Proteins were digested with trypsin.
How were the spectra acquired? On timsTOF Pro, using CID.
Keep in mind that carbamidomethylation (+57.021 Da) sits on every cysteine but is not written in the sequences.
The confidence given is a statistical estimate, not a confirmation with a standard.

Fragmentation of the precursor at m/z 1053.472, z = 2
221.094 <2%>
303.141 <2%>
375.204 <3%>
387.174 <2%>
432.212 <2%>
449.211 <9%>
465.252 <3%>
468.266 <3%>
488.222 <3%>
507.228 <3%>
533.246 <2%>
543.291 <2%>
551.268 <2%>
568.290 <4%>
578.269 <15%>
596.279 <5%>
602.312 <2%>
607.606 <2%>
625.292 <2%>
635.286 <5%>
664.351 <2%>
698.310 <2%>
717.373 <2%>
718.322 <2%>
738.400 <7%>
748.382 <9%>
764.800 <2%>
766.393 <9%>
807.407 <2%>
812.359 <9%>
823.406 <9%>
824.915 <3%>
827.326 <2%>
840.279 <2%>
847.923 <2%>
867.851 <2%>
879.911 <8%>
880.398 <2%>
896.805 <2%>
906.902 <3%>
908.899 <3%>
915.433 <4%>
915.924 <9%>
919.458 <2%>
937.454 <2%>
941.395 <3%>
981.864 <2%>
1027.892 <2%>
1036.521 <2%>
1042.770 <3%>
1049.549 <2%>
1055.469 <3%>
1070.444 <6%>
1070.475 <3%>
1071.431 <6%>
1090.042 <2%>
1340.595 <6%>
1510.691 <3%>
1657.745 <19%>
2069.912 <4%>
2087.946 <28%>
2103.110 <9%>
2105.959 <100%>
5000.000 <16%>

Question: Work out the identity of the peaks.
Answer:
ion	m/z
y3	375.204
b4	449.211
b5-H2O	578.269
b5	596.279
b6-H2O	635.286
y5	698.310
y12-H2O++	718.322
b7-H2O	748.382
b7	766.393
y6	812.359
b8	823.406
y15++	879.911
y16-NH3++	906.902
y16++	915.433
b9-H2O	919.458
b9	937.454
y7	941.395
b10	1036.521
y8	1070.444
y11	1340.595
y13	1510.691
y14	1657.745
parent	2105.959

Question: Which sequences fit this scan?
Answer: FEATFGLGNVEENCYMPK
Assignment confidence: 0.99
Lower-ranked matches: -

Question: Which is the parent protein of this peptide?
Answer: Auxin-responsive protein IAA29 (IAA29, Q93WC4), residues 43 to 60 (other genes whose proteins hold it: 1).

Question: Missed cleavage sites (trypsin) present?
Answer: Missed sites: 0.

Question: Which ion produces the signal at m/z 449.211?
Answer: The peak at m/z 449.211 is b4: the first 4 residues (FEAT), charge 1+.